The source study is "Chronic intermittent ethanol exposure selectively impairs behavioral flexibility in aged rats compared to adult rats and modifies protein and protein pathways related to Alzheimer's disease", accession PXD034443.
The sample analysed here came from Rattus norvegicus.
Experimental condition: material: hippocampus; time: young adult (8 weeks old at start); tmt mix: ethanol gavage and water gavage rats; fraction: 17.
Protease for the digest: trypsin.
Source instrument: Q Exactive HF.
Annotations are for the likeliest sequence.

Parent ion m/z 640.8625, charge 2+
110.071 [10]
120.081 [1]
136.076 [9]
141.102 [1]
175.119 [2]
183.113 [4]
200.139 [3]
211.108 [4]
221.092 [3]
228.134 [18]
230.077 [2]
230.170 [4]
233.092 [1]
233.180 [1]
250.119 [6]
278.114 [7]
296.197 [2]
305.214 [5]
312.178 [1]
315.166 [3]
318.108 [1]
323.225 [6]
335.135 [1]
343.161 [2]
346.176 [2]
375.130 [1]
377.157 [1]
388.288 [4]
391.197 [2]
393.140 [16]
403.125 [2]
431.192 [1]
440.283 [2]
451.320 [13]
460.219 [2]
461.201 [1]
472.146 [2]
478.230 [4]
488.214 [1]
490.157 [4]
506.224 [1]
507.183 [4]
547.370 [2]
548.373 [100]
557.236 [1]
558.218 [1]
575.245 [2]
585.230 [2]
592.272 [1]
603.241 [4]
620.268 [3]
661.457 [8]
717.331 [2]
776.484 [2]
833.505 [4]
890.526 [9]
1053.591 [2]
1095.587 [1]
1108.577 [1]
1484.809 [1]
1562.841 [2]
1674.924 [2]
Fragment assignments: 548.373 (y2+) | 228.134 (b2+) | 393.140 (YGGD internal) | 451.320 (y1+) | 136.076 (Y immonium) | 890.526 (y6+) | 661.457 (y3+) | 278.114 (NY internal) | 250.119 (NY-CO internal) | 305.214 (tag ion) | 833.505 (y5+) | 211.108 (b2-NH3+) | 603.241 (b6-NH3+) | 620.268 (b6+) | 221.092 (YG internal) | 200.139 (a2+) | 1053.591 (y7+) | 776.484 (y4+) | 343.161 (GGDI internal) | 230.077 (GGD internal) | 391.197 (b3+) | 335.135 (NYG internal) | 592.272 (a6+) | 488.214 (b5-NH3+) | 431.192 (b4-NH3+)
Rank 1: INYGGDIPK[TMTpro]
Estimated probability: 99%
PTMs: a TMTpro tag on K9
Elemental formula: C52[13C]7H94N12[15N]2O17
Precursor error: +0.6 ppm
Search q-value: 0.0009
Residues whose order the peaks leave open: I1-N2